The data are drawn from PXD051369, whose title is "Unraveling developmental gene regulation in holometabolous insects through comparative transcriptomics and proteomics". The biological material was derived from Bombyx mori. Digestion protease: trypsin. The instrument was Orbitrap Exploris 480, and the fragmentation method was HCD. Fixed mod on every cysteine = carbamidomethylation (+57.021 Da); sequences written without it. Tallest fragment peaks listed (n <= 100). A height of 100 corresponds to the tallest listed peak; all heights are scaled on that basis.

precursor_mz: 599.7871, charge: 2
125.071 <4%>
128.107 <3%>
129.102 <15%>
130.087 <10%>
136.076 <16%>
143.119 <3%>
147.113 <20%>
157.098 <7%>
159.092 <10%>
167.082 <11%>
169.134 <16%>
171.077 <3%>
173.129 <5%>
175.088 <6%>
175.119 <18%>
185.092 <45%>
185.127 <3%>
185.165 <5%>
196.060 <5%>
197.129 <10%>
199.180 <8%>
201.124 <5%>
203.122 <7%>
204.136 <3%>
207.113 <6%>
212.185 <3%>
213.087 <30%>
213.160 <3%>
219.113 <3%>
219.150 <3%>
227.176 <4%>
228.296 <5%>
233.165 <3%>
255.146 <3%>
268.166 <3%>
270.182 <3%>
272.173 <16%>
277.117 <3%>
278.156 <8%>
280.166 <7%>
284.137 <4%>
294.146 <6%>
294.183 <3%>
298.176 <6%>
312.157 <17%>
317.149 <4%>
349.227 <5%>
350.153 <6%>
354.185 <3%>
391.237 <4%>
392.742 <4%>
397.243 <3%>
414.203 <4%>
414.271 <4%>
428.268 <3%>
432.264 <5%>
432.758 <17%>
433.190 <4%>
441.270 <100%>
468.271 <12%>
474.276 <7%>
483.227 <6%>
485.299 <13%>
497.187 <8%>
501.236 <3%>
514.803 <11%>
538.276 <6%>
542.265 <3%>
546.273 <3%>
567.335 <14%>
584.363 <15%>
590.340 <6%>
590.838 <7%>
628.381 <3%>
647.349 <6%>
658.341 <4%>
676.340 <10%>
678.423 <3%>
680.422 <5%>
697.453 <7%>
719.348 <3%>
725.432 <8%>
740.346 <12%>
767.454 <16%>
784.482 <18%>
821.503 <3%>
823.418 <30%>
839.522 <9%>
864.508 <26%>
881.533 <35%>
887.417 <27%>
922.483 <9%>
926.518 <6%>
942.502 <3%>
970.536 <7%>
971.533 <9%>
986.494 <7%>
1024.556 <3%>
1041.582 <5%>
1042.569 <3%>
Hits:
* DPVFW(+15.99)M(+15.99)IMK (0.70)
* DPVFWM(+15.99)IM(+15.99)K (0.30)
The peaks do not settle the modification site.
Precursor neutral mass: 1197.560 Da
Marked peaks (first sequence):
ion	m/z
y1-H2O	129.102
y1-NH3	130.087
y1	147.113
imm(W)	159.092
a2	185.092
b2	213.087
y2	278.156
b3-H2O	294.146
b3	312.157
y3	391.237
y4-CH4SO	474.276
FW(+15.99)M(+15.99) internal	497.187
y4	538.276
y8^2	542.265
PVFW(+15.99) internal	546.273
y5	740.346
y6-CH4SO	823.418
y6	887.417
y7-CH4SO	922.483
y7	986.494